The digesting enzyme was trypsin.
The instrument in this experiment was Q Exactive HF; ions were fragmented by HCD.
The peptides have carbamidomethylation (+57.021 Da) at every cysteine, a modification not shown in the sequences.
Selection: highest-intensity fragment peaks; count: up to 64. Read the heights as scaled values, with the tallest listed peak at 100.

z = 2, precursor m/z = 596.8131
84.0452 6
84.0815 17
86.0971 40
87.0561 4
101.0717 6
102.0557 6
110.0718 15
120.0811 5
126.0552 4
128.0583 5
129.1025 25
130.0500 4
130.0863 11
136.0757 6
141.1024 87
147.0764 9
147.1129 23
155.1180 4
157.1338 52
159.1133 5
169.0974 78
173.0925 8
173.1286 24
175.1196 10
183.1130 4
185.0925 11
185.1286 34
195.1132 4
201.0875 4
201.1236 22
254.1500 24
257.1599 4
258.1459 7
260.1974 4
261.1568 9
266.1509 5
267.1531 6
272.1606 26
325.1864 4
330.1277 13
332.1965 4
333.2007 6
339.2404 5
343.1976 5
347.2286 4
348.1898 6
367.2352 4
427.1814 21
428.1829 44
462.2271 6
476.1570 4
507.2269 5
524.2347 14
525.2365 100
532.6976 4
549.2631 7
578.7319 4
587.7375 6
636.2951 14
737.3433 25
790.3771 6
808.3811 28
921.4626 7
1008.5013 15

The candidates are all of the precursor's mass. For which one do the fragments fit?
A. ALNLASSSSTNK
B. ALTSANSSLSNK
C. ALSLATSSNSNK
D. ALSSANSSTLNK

C, ALSLATSSNSNK. Count of matched b and y ions: 4 for A, 5 for B, 12 for C and 6 for D.

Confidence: 99%
Interpreted peaks:
84.0815 → imm. K-17
86.0971 → imm. L/I
87.0561 → imm. N
129.1025 → y1-18
130.0863 → y1-17
147.1129 → y1
157.1338 → a2
185.1286 → b2
254.1500 → b3-18
261.1568 → y2
272.1606 → b3
348.1898 → y3
367.2352 → b4-18
462.2271 → y4
549.2631 → y5
636.2951 → y6
737.3433 → y7
790.3771 → y8-18
808.3811 → y8
921.4626 → y9
1008.5013 → y10